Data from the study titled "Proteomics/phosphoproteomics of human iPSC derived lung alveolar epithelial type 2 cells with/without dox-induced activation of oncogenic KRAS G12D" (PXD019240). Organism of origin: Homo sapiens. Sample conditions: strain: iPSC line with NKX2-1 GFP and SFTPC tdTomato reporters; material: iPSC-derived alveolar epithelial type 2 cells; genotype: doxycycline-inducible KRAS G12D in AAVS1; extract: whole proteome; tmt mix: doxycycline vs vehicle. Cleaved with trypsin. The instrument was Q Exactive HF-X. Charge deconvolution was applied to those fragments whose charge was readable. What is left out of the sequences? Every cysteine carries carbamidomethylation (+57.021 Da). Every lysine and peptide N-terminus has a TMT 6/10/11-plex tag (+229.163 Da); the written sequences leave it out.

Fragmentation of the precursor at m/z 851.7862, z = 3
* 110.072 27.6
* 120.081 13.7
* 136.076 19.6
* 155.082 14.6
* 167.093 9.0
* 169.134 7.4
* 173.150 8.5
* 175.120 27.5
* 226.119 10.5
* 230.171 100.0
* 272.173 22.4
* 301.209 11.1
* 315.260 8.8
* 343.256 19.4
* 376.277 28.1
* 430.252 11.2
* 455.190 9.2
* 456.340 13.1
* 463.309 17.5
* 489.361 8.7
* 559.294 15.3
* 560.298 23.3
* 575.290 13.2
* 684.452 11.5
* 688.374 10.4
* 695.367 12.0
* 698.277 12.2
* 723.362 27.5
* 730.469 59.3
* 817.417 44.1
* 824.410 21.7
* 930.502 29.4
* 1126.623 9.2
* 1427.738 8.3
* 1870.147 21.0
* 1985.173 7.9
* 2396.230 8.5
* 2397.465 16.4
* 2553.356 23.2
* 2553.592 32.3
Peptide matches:
- ESELELPVPGAGGDGADPGLSK (prob. 0.90)
PTMs: only the fixed ones; Formula: C105[13C]8H183N25[15N]2O39; Precursor mass error: -0.3 ppm; Bond coverage: 8 of 21; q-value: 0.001; Source protein: Isoform 6 of RNA binding protein fox-1 homolog 2 (RBFOX2, O43251-6); Location: 25-46; Species: Homo sapiens; Order not shown by the fragments: E1-E3, P7-V8, P9-D17, P18-L20
Matched peaks:
376.28: y1
463.31: y2
730.47: y5
1427.74: y14
575.29: b3
688.37: b4
817.42: b5
930.50: b6
1126.62: b8
2553.36: precursor
226.12: internal PGA
455.19: internal PGAGGD
230.17: cleaved tag